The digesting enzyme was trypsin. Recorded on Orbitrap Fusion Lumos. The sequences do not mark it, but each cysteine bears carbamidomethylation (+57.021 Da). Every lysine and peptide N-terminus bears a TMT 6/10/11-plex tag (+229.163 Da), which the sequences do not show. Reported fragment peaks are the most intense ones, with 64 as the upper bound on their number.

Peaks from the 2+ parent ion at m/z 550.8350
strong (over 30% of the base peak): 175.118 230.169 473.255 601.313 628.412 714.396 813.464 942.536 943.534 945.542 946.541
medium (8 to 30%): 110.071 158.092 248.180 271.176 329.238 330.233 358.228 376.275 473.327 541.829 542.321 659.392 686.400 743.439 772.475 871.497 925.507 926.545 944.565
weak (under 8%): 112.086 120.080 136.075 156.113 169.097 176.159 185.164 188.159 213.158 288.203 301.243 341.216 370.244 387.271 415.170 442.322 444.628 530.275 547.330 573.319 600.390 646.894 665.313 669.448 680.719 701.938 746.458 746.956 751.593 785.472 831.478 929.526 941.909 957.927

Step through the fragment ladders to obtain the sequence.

At charge 2+, a precursor m/z of 550.8350 gives a neutral mass of 1099.655 Da.

y series, reading in from the C-terminus, initial value water plus a proton (19.018):
y1 175.118: +156.100 = R
y2 288.203: +113.085 = L/I
y3 387.271: +99.068 = V
y 628.412: +241.141 = a gap (could be L/I + Q, in either order)
y 743.439: +115.027 = D
Gap between the last y ion and the whole peptide (MH+): 357.22 = Q with the terminal +229.16

Reading the b ions from the N-terminus, with a proton (1.007) as the start:
b1 358.228: +357.221 = Q with the terminal +229.16
b2 473.255: +115.027 = D
b3 530.275: +57.020 = G
b4 601.313: +71.038 = A
b5 714.396: +113.083 = L/I
b6 813.464: +99.068 = V
b7 926.545: +113.081 = L/I
What is left from the last b ion to MH+ less water: 156.11 = R

The match is the peptide QDGALVLR. Its calculated mass is 1099.655 Da. The mass differences alone cannot distinguish L from I.

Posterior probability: 99%
Matched peaks:
| m/z | ion |
|---|---|
| 714.396 | b5 |
| 813.464 | b6 |
| 628.412 | y6 |
| 175.118 | y1 |
| 230.169 | whole tag |
| 601.313 | b4 |
| 473.255 | b2 |
| 743.439 | y7 |
| 926.545 | b7 |
| 358.228 | b1 |
| 271.176 | y2-NH3 |
| 541.829 | precursor-H2O²⁺ |
| 542.321 | precursor-NH3²⁺ |
| 158.092 | y1-NH3 |
| 686.400 | a5 |
| 330.233 | a1 |
| 387.271 | y3 |
| 530.275 | b3 |
| 288.203 | y2 |
| 785.472 | a6 |
| 112.086 | immonium R-NH3 |
| 213.158 | internal LV |
| 573.319 | a4 |
| 370.244 | y3-NH3 |
| 341.216 | internal GALV |
| 185.164 | internal LV-CO |